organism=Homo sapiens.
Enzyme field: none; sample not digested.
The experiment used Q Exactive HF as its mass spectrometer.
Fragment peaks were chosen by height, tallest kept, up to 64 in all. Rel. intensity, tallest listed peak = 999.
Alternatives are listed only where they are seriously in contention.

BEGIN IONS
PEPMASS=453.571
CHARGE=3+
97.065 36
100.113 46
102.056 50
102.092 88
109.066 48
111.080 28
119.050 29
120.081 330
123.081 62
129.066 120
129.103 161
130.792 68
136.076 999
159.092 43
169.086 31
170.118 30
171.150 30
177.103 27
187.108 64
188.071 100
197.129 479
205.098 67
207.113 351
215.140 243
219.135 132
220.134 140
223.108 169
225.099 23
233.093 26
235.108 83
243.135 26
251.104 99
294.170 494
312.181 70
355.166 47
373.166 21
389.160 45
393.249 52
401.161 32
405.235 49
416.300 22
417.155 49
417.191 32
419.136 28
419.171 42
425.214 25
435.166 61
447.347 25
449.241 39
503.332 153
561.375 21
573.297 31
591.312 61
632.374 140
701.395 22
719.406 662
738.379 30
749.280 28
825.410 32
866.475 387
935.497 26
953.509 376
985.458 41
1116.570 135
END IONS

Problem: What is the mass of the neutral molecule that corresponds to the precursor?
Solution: The neutral mass is 1357.691 Da, from (m/z − 1.00728) × 3.

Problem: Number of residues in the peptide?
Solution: A total of 11 residues.

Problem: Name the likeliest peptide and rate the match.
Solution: EIYSFSESLRK
Posterior probability: 99%

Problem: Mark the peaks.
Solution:
a1 102.056
F immonium 120.081
y1-H2O 129.103
Y immonium 136.076
int(SF-CO) 207.113
a2 215.140
int(YS-CO) 223.108
int(YS-H2O) 233.093
int(SF) 235.108
b2 243.135
int(YS) 251.104
y3 416.300
y4 503.332
y5 632.374
y6-H2O 701.395
y6 719.406
y7 866.475
y8-H2O 935.497
y8 953.509
y9 1116.570

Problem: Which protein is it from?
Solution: X-ray repair cross-complementing protein 5 (XRCC5, P13010), residues 223 to 233.